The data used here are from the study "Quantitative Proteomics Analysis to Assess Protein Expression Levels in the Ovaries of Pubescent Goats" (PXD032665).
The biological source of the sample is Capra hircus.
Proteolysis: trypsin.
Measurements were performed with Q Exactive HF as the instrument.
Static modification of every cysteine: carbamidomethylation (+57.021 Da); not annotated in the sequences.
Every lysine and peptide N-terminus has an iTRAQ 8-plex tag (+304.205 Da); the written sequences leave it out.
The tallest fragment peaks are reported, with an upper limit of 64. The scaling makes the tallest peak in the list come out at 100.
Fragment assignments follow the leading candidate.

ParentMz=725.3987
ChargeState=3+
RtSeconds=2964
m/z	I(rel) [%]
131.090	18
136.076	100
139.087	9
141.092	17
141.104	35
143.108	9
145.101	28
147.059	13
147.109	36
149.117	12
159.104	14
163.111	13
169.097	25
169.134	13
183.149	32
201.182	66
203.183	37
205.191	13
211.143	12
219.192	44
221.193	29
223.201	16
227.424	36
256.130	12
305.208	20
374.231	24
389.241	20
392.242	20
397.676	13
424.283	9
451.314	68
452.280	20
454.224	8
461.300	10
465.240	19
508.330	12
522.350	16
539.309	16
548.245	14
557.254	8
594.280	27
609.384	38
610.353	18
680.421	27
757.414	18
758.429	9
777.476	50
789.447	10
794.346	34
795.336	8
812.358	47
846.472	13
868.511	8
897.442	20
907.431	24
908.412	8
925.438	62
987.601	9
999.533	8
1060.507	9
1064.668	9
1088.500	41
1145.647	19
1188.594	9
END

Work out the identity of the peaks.
y(1) +K = 451.314, y(2) +A = 522.350, y(3) +S = 609.384, y(4) +A = 680.421, y(5) +P = 777.476, y(5)^2 = 389.241, y(7) +PL = 987.601, b(1) +C = 465.240, b(2) +E = 594.280, b(4) +MS = 812.358, b(5) +L = 925.438, b(6) +Y = 1088.500, y(13)-H2O^2 = 846.472, b(4)-H2O = 794.346, b(5)-H2O = 907.431, a(5) = 897.442, a(6) = 1060.507, internal PA = 169.097, internal PL-CO = 183.149, internal PL = 211.143, internal PAS = 256.130, immonium Y = 136.076, cleaved tag = 305.208

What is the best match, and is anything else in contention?
1. CEMSLYVPLPASAK - high, 99%

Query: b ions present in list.
b1, b2, b4, b5 and b6.

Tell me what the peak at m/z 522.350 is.
Peak m/z 522.350 -> y(2): the last 2 residues (AK), charge 1+.